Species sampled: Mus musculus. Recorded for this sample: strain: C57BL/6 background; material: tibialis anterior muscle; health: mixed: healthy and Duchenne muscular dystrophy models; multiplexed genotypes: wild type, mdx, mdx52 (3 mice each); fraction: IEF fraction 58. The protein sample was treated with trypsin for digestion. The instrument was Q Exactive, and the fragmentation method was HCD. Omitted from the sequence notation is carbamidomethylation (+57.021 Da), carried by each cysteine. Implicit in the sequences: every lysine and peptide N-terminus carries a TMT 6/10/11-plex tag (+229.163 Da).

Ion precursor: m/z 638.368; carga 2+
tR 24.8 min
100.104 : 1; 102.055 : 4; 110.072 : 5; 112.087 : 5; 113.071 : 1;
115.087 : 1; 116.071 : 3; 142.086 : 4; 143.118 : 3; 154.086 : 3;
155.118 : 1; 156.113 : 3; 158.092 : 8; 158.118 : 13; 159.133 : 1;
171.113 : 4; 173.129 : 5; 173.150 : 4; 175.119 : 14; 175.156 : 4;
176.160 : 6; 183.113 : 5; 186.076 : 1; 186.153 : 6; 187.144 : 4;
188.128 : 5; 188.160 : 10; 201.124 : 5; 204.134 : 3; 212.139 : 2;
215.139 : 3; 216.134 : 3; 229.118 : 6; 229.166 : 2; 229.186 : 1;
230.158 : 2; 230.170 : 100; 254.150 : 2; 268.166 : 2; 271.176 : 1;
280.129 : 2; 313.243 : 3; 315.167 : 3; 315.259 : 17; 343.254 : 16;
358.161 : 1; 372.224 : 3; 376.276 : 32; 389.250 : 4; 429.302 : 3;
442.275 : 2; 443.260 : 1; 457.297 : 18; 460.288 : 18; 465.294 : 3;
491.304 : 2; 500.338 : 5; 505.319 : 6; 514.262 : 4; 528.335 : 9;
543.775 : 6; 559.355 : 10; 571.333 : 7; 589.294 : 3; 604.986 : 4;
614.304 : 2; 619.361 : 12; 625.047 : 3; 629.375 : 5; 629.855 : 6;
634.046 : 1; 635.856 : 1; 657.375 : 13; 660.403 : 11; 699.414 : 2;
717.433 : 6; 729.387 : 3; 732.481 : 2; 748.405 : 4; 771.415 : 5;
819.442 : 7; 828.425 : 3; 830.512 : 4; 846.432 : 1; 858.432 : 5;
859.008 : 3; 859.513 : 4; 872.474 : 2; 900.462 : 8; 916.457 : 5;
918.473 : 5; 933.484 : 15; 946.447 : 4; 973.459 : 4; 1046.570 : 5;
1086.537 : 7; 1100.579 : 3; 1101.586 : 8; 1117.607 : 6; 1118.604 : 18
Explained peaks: 230.170 tag ion; 376.276 y1+; 457.297 b2+; 315.259 a1+; 343.254 b1+; 933.484 y6+; 657.375 b4+; 619.361 y3+; 528.335 b3+; 900.462 b6+; 819.442 y5+; 505.319 y2+; 629.855 prec-NH3++; 500.338 a3+; 771.415 b5+; 916.457 y6-NH3+; 102.055 imm E; 748.405 y4+; 429.302 a2+
Ranking:
#1 LNAENEK | firm, 99%
Modified residues: only the fixed ones
Chemical formula: C49[13C]8H96N12[15N]2O18
Share of listed intensity explained: 45%
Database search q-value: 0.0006
Protein match: Autophagy-related protein 16-1 (Atg16l1, Q8C0J2)
Taxon: Mus musculus
Precursor neutral mass: 1274.721 Da
Residues the ladder does not order: none